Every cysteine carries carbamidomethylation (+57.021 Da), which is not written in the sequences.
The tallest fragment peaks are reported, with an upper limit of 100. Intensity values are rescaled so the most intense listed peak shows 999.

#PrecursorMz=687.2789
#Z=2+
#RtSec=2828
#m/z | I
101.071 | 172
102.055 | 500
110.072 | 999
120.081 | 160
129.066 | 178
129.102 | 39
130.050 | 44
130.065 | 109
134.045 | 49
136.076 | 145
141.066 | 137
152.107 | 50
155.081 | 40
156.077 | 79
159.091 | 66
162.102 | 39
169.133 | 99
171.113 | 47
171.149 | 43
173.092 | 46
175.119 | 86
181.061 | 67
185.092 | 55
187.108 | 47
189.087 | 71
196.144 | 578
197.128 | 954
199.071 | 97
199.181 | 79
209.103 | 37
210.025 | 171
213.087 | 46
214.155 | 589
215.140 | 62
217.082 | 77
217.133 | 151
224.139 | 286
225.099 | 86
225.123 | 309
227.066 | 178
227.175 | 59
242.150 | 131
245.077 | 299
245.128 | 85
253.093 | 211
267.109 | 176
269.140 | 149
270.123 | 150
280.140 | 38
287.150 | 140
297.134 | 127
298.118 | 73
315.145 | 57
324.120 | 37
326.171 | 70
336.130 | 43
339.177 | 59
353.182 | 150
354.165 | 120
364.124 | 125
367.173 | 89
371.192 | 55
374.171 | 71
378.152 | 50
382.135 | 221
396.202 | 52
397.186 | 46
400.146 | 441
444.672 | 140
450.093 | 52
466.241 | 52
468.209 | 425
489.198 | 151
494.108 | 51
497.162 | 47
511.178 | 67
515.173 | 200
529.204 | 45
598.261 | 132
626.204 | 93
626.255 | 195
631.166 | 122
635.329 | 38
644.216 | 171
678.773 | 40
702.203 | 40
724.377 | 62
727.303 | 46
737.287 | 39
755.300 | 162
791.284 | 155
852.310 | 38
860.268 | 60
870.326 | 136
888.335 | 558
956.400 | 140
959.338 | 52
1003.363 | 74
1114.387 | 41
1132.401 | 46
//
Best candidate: QLEDPFEDHED 0.99
Formula: C58H80N14O25 | Precursor error: +1.0 ppm | Intensity explained: 58% | Backbone bonds with an ion: 8 of 10 | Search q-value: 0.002 | Source protein: Protein PsbN (psbN, Q31RR3) | Location: 36-46 | Species: Synechococcus elongatus | Residues whose order the peaks leave open: Q1-L2, H9-E10
Fragment matches: y(1) at 134.05, y(3) at 400.15, y(4) at 515.17, y(5) at 644.22, y(6) at 791.28, y(7) at 888.34, y(7) 2+ at 444.67, y(8) at 1003.36, y(9) at 1132.40, b(2) at 242.15, b(3) at 371.19, y(2)-H2O at 245.08, y(3)-H2O at 382.14, y(4)-H2O at 497.16, y(5)-H2O at 626.20, y(7)-H2O at 870.33, y(9)-H2O at 1114.39, b(2)-H2O at 224.14, b(2)-NH3 at 225.12, b(3)-H2O at 353.18, b(3)-NH3 at 354.17, b(4)-H2O at 468.21, b(8)-H2O at 956.40, a(1) at 101.07, a(2) at 214.16, DP-CO internal at 185.09, DP internal at 213.09, PF-CO internal at 217.13, DH-CO internal at 225.10, PF internal at 245.13, DH internal at 253.09, HE internal at 267.11, PFE internal at 374.17, EDPF internal at 489.20, EDHE internal at 511.18, FEDH internal at 529.20, PFEDH internal at 626.26, PFEDHE internal at 755.30, imm. E at 102.06, imm. H at 110.07, imm. F at 120.08

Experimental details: Origin (species): Synechococcus elongatus PCC 7942 = FACHB-805. Recorded for this sample: strain: PCC 7942; material: isolated thylakoid membranes; genotype: wild type; medium: BG11; treatment: growth light (40 µmol photons m-2 s-1); time: 14 days. Cleavage enzyme: trypsin. These spectra were measured on Q Exactive.